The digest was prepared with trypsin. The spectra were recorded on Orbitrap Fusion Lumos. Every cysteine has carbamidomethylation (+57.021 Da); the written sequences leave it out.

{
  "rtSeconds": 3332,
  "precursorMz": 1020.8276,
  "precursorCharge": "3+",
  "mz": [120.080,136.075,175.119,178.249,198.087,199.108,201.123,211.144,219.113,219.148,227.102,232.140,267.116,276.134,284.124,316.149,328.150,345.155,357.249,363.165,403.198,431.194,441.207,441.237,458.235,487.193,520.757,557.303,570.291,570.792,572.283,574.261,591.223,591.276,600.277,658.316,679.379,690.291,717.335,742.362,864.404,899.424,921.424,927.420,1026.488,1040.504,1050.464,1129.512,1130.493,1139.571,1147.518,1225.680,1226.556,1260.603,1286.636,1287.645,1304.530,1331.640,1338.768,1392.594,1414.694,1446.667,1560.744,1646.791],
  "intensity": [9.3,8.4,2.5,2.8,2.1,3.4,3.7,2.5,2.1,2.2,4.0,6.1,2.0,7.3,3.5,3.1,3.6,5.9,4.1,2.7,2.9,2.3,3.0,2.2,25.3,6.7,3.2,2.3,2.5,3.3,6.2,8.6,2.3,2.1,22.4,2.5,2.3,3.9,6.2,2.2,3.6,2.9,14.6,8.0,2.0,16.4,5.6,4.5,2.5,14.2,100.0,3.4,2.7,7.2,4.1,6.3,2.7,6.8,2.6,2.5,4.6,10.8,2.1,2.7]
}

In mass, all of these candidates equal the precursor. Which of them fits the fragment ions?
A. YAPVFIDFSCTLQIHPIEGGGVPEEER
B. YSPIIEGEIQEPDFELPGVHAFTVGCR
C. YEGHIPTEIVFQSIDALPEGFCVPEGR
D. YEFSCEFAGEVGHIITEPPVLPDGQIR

C. The counts of b and y ions that match are 4 for A, 1 for B, 24 for C and 1 for D.

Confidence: 0.99
Peaks accounted for: 1147.518 y(10) | 458.235 y(4) | 600.277 b(5) | 1040.504 b(9) | 921.424 y(8) | 1139.571 b(10) | 1446.667 y(13) | 120.080 Imm-F | 574.261 y(10)^2+ | 136.075 Imm-Y | 927.420 b(8) | 276.134 int FQ | 1260.603 y(11) | 1331.640 y(12) | 487.193 b(4) | 1287.645 y(23)^2+ | 717.335 y(6) | 572.283 a(5) | 232.140 y(2) | 345.155 int FQS-18 | 1050.464 y(9) | 1414.694 b(12) | 1129.512 y(10)-18 | 1286.636 b(11) | 227.102 int PE | 690.291 int PEGFCV | 201.123 int SI | 328.150 int PTE | 864.404 y(7) | 284.124 int PEG | 199.108 int PT | 570.792 b(10)^2+ isotope | 520.757 b(9)^2+ | 316.149 int SID | 441.207 y(4)-17 | 899.424 a(8) | 363.165 int FQS | 1646.791 y(15) | 211.144 int IP | 175.119 y(1) | 570.291 b(10)^2+ | 1130.493 y(10)-17 | 557.303 y(5) | 591.223 int PEGFC | 431.194 int PEGF | 742.362 b(13)-18^2+ | 441.237 int IPTE